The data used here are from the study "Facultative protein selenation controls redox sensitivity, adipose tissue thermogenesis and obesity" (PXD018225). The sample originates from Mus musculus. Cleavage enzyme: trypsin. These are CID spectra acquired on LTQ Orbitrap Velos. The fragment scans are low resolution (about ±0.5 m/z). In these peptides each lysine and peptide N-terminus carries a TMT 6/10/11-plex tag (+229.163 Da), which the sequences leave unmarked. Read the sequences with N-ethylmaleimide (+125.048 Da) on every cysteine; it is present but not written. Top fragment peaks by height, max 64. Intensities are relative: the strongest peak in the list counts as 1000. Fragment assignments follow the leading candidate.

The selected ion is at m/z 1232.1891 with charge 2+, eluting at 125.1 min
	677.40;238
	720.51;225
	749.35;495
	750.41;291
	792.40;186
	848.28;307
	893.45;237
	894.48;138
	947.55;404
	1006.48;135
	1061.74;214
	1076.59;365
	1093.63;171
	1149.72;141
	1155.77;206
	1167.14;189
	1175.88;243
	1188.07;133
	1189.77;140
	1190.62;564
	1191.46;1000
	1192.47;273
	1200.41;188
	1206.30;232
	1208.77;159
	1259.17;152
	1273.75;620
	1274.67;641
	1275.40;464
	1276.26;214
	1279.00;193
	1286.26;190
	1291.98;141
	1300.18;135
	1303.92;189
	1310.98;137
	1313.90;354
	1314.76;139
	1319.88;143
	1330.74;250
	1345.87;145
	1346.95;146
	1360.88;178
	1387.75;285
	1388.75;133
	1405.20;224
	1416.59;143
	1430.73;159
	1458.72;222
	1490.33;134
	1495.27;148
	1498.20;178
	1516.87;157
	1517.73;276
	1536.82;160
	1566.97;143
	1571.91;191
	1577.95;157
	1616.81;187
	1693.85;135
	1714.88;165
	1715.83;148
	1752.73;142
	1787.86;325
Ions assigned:
677.40  y4
749.35  b5
750.41  b5 isotope
792.40  y5
848.28  b6
893.45  y6
894.48  y6 isotope
947.55  b7
1006.48  y7
1076.59  b8
1190.62  b9
1273.75  y10
1387.75  y11
1388.75  y11 isotope
1516.87  y12
1714.88  y14
1715.83  y14 isotope
Top candidate: YGLADVVENPGIITDIGMK [firm]
PTMs: only the fixed ones
Theoretical neutral mass: 2462.3496 Da
Precursor error: +5.7 ppm
Matched intensity: 32%
Bonds covered: 9 of 18
Protein: F-box only protein 38 (Fbxo38, Q8BMI0)
Protein's organism: Mus musculus
Measured neutral mass: 2462.364 Da
Residues whose order the peaks leave open: Y1-D5, P10-I12, I16-K19